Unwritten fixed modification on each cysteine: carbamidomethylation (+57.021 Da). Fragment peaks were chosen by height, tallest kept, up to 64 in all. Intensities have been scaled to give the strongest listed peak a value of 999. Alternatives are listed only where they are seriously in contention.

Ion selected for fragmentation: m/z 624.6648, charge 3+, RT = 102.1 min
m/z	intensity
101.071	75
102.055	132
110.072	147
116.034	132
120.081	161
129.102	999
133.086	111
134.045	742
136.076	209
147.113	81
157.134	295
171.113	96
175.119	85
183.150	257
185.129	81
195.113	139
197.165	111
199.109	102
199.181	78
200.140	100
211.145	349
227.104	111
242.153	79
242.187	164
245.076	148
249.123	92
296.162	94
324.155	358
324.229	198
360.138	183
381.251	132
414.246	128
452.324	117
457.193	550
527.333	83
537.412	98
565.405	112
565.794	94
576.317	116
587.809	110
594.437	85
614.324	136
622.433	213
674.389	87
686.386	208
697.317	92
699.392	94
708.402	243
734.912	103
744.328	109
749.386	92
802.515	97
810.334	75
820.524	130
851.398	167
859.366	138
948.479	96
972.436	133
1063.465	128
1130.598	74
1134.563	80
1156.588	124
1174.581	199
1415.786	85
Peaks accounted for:
134.045  y1 +D
360.138  y3 +PE
457.193  y4 +P
810.334  y7 +DHT
242.187  b2 +KI
452.324  b4 +PL
565.405  b5 +L
622.433  b6 +G
820.524  b8 +PT
1415.786  b13
708.402  b13(2+)
116.034  y1-H2O
245.076  y2-H2O
802.515  b8-H2O
699.392  b13-H2O(2+)
537.412  a5
594.437  a6
296.162  TPP internal
324.155  PPE internal
324.229  IPL internal
381.251  PLLG internal
102.055  imm. E
110.072  imm. H
Sequence: KIPLLGPTLEDHTPPED, probability 99%
Mods: none | Formula: C84H134N20O28 | Theoretical neutral mass: 1870.9676 Da | Error: +2.6 ppm | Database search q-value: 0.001 | Source protein: Cytochrome b-c1 complex subunit 10, mitochondrial (QCR10, P37299) | Location: 58-74 | Organism: Saccharomyces cerevisiae | Residues the ladder does not order: K1-I2, P3-L4, P7-T8, L9-E10, D11-T13, P15-E16

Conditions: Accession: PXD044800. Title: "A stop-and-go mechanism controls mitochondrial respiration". The sample was taken from Saccharomyces cerevisiae. Sample conditions: material: mitochondria. For digestion, trypsin was used. Instrument of acquisition: Orbitrap Exploris 480.